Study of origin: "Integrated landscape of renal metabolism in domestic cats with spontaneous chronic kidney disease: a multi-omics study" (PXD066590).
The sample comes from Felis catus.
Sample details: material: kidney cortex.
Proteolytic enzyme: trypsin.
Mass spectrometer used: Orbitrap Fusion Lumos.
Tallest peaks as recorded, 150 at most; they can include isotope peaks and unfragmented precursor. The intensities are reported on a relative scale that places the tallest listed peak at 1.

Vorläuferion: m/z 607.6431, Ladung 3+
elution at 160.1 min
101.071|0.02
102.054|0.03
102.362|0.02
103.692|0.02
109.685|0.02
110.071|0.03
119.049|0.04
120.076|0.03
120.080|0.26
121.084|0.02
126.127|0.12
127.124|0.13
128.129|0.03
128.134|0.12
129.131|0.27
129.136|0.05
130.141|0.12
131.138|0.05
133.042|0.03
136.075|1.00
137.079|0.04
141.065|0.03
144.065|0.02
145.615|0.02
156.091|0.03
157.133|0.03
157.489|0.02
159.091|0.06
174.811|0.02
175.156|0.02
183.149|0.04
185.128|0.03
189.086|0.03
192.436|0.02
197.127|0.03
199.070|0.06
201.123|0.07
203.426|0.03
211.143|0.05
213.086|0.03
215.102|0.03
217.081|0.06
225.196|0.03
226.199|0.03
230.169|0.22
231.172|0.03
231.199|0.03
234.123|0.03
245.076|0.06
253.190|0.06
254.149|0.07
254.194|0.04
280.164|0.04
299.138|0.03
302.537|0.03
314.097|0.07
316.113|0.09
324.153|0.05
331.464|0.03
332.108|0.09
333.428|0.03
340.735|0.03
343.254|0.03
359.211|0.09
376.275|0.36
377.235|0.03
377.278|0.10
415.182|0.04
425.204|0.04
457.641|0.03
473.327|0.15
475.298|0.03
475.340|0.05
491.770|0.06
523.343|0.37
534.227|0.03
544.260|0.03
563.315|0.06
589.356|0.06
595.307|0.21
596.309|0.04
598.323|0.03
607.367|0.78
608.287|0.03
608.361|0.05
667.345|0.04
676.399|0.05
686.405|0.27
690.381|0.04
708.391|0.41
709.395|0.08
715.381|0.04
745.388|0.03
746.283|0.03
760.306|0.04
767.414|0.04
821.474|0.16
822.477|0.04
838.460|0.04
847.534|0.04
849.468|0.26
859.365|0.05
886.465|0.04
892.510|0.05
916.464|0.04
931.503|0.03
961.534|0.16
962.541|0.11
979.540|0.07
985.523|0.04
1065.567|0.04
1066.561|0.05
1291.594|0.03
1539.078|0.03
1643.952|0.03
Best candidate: DTDIVDEAIYYFK[TMT6plex]
Assignment confidence: very strong
Molecular formula: C82[13C]4H126N15[15N]O27
Calculated monoisotopic mass: 1819.9083 Da
Mass error: -0.4 ppm
Backbone bonds with an ion: 8 of 12
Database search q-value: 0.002
Organism: Felis catus
Neutral mass: 1819.907 Da
Order not fixed by the main ion series: D1-T2, I4-V5, D6-A8
Peak annotations: 376.28: y1, 523.34: y2, 686.41: y3, 849.47: y4, 217.08: b2, 332.11: b3, 544.26: b5, 859.37: b8, 199.07: b2-H2O, 314.10: b3-H2O, 189.09: a2, 157.13: int(AI-CO), 185.13: int(AI), 215.10: int(VD), 245.08: int(DE), 316.11: int(DEA), 415.18: int(VDEA), 102.05: imm. E, 120.08: imm. F, 136.08: imm. Y, 230.17: intact tag, 126.13: reporter, 127.12: reporter, 128.13: reporter, 128.13: reporter, 129.13: reporter, 129.14: reporter, 130.14: reporter, 131.14: reporter, 121.08: imm. F M+1, 137.08: imm. Y M+1, 231.17: intact tag M+1, 377.28: y1 M+1